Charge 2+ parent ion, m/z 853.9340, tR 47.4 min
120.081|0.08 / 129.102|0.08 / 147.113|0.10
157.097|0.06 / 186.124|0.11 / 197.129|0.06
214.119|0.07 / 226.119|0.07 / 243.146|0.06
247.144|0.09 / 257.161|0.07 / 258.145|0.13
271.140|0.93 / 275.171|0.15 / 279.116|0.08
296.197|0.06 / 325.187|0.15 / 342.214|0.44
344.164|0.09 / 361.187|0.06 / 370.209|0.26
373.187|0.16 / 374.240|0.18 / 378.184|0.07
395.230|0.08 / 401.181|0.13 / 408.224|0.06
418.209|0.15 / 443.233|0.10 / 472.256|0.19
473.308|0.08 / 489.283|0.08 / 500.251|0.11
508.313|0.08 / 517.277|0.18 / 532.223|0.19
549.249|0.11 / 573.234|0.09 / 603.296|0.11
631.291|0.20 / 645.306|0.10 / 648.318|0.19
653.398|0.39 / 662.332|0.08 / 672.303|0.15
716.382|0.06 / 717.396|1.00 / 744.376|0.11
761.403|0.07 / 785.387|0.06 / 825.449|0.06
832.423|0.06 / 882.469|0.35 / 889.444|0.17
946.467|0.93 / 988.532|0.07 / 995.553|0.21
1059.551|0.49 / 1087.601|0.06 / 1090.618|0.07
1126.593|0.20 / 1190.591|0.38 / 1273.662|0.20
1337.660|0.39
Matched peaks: 120.081 [immonium F] | 129.102 [a2] | 147.113 [y1] | 157.097 [b2] | 186.124 [int. NV-CO] | 214.119 [int. NV] | 243.146 [a3] | 247.144 [int. VF] | 257.161 [y2-H2O] | 258.145 [y2-NH3] | 271.140 [b3] | 275.171 [y2] | 279.116 [int. FM] | 342.214 [a4] | 344.164 [int. PM(+15.99)V] | 361.187 [int. NVF] | 370.209 [b4] | 374.240 [y3] | 378.184 [int. VFM] | 418.209 [int. GNVF] | 443.233 [int. PM(+15.99)VV] | 473.308 [y4] | 489.283 [a5] | 500.251 [b5-NH3] | 517.277 [b5] | 631.291 [b6-NH3] | 648.318 [b6] | 653.398 [y6-CH4SO] | 717.396 [y6] | 744.376 [b7-NH3] | 761.403 [b7] | 825.449 [y8-CH4SO] | 832.423 [y7] | 882.469 [y9-CH4SO] | 889.444 [y8] | 946.467 [y9] | 995.553 [y10-CH4SO] | 1059.551 [y10] | 1126.593 [y11-CH4SO] | 1190.591 [y11] | 1273.662 [y12-CH4SO] | 1337.660 [y12]
Putative IDs:
1) VGNVFMIGGDPM(+15.99)VVQK, 0.99
Chemical formula: C75H123N19O22S2 | Calculated monoisotopic mass: 1705.8531 Da | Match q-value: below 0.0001 | Protein: Elongation factor P (efp, Q0K8N9)

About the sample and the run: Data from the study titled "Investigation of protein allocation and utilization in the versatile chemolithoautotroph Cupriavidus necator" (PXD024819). Sample origin: Cupriavidus necator H16. Sample details: strain: H16 (DSM 428); genome: GCA_000009285.2; material: whole cells; setting: chemostat steady state; medium: minimal medium, ammonium limitation (fructose carbon source); dilution rate: 0.20 per hour. Digestion of the proteins employed trypsin. The spectra come from Q Exactive HF, and fragmentation was by HCD.